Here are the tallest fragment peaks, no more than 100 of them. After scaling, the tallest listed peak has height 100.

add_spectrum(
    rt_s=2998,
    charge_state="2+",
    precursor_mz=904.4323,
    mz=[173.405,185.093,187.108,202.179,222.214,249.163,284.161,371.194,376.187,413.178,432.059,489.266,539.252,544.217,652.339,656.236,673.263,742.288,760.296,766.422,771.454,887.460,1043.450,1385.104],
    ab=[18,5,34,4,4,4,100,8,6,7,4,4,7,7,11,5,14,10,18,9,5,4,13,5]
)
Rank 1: YLLDFLPSNNMESPPA
Chance of being right: 0.90
Modifications: none; Monoisotopic mass: 1806.8498 Da; Error: +0.1 ppm; Backbone bonds with an ion: 5 of 15; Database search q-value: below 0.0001; From protein: Putative propionyl-CoA carboxylase beta chain 5 (accD52, A0A0D8FUH9); Observed mass: 1806.850 Da; Cleavage: one end was not made by the enzyme
Annotation:
* 284.161 = y3
* 187.108 = y2
* 673.263 = internal-PSNNME
* 1043.450 = y10
* 652.339 = b5
* 371.194 = y4
* 413.178 = internal-PSNN
* 544.217 = internal-PSNNM
* 376.187 = internal-LDF
* 185.093 = internal-PS
* 249.163 = a2

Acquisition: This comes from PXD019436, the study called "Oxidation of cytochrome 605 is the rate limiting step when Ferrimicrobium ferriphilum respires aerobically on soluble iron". Material from Ferrimicrobium acidiphilum DSM 19497 was analysed. The sample: strain: DSM 19497; material: cells. Protease used: trypsin. For these measurements the instrument was Orbitrap Fusion and fragmentation was done by HCD.